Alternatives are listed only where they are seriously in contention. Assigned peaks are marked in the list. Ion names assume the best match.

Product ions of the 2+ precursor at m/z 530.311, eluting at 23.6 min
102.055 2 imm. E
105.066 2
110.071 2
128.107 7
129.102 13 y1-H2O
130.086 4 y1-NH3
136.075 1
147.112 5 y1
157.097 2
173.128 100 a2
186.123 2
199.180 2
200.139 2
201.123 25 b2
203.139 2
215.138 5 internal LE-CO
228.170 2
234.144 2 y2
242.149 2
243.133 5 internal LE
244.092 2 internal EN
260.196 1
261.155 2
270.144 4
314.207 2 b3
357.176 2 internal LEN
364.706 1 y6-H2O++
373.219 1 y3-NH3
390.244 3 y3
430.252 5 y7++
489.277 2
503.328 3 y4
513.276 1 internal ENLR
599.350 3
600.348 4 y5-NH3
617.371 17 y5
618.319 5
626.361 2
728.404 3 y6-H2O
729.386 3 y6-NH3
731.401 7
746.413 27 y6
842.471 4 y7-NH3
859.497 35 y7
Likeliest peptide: SILENLRSK, probability 0.99
Matched intensity: 84%; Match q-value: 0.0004; Source protein: Fibrinogen beta chain (FGB, F6PH38); Location: 204-212; Neutral mass: 1058.607 Da; Order not shown by the fragments: S1-I2

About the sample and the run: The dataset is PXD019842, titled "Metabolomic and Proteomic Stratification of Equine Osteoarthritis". Source organism: Equus caballus. Synovial fluid from horses with varying osteoarthritis severity was analysed by label-free proteomics, both native and after ProteoMiner depletion. The study aims to find protein markers that stratify osteoarthritis severity. Recorded for this sample: material: synovial fluid; extract: ProteoMiner depleted. Digestion protease: trypsin. Acquired on Q Exactive.